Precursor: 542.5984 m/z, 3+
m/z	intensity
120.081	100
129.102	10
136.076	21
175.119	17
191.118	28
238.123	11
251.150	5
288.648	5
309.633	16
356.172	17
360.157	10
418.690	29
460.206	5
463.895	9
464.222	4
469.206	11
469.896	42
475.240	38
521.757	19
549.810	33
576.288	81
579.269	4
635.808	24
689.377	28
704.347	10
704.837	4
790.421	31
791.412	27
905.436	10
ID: FAHLDHDTLTHYR (likely, 75%); or FAHIDHDTLTHYR (long shot, 25%)
The sequence fits with Ile and with Leu.
Observed mass: 1624.773 Da
Ions assigned (best match):
m/z 120.08: F immonium
m/z 136.08: Y immonium
m/z 175.12: y1+
m/z 191.12: a2+
m/z 238.12: y3++
m/z 251.15: int. HL
m/z 288.65: y4++
m/z 356.17: b3+
m/z 418.69: b7++
m/z 460.21: b8-H2O++
m/z 469.21: b8++
m/z 469.90: y11+++
m/z 475.24: y3+
m/z 521.76: y8++
m/z 576.29: y4+
m/z 579.27: y9++
m/z 635.81: y10++
m/z 689.38: y5+
m/z 704.35: y11++
m/z 790.42: y6+
m/z 905.44: y7+

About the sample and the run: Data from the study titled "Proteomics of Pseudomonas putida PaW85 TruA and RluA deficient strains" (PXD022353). Source species: Pseudomonas putida KT2440. Experimental condition: strain: PaW85 (KT2440 isogenic); material: whole cells; genotype: rluA deletion; medium: M9 glucose + casamino acids; time: mid-log phase. Peptides were produced with trypsin as the protease. Source instrument: LTQ Orbitrap XL.